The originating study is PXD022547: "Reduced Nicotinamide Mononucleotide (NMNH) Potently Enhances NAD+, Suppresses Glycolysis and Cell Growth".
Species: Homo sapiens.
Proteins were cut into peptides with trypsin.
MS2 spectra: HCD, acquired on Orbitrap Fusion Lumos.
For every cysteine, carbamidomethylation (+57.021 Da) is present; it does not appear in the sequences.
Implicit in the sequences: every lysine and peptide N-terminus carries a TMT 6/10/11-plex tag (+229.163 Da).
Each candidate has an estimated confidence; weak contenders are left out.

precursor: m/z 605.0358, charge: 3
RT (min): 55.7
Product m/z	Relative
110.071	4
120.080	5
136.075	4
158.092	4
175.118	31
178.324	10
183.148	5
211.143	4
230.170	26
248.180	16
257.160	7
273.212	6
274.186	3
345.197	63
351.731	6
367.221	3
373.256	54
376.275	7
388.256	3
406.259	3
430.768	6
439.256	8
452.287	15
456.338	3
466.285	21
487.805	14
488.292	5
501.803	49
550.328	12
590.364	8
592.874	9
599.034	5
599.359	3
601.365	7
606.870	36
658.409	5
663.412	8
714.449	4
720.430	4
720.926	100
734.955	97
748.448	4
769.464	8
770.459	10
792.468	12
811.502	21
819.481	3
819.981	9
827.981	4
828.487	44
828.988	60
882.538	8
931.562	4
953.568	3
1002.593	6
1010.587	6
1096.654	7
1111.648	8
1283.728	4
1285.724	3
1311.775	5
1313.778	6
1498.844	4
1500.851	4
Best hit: N[+0.9840]KTGAAPIIDVVR
Match confidence: high, 99%
Mods: deamidation on N1
Monoisotopic mass: 1812.0875 Da
Error: -1.1 ppm
Explained intensity: 68%
Bond coverage: 12 of 12
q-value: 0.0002
Protein match: Large ribosomal subunit protein uL15 (RPL27A, P46776)
Residues: 93-105
Interpreted peaks:
| m/z | ion |
|---|---|
| 158.092 | y1-NH3 |
| 175.118 | y1 |
| 183.148 | internal PI-CO |
| 211.143 | internal PI |
| 230.170 | cleaved tag |
| 257.160 | y2-NH3 |
| 274.186 | y2 |
| 345.197 | b1 |
| 351.731 | b2²⁺ |
| 373.256 | y3 |
| 406.259 | y7²⁺ |
| 430.768 | b4²⁺ |
| 439.256 | internal PIID |
| 466.285 | b5²⁺ |
| 501.803 | b6²⁺ |
| 550.328 | b7²⁺ |
| 599.034 | prec-H2O³⁺ |
| 599.359 | prec-NH3³⁺ |
| 601.365 | y5 |
| 606.870 | b8²⁺ |
| 663.412 | b9²⁺ |
| 714.449 | y6 |
| 720.926 | b10²⁺ |
| 734.955 | y12²⁺ |
| 770.459 | b11²⁺ |
| 811.502 | y7 |
| 882.538 | y8 |
| 931.562 | b5 |
| 953.568 | y9 |
| 1002.593 | b6 |
| 1010.587 | y10 |
| 1111.648 | y11 |